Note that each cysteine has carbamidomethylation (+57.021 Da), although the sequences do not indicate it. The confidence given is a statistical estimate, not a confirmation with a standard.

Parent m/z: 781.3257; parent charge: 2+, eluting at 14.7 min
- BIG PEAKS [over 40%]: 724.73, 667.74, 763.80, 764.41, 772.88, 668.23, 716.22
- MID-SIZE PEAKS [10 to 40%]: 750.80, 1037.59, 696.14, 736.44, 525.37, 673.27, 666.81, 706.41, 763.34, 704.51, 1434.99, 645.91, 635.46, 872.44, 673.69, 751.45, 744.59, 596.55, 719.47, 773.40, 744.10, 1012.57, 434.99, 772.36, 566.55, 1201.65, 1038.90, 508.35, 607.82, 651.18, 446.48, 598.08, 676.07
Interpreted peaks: y8 = 750.80, y11 +DDG = 1037.59, y14²⁺ +NGH = 673.27, b5 = 525.37, b5-NH3 = 508.35, prec-H2O²⁺ = 772.36
Ranking: {"SENGHDDGESTASAGK": "60%"}
Precursor neutral mass: 1560.637 Da

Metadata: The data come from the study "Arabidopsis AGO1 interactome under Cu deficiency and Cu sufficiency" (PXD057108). The sample under study is from Arabidopsis thaliana. Recorded for this sample: strain: Col-0; material: seedlings; time: 12 days growth; extract: Strep-Tactin affinity purification of TST-AGO1 complexes. Digestion protease: trypsin. Measured on Orbitrap Fusion (CID). Expect fragment mass errors of up to 0.5 m/z.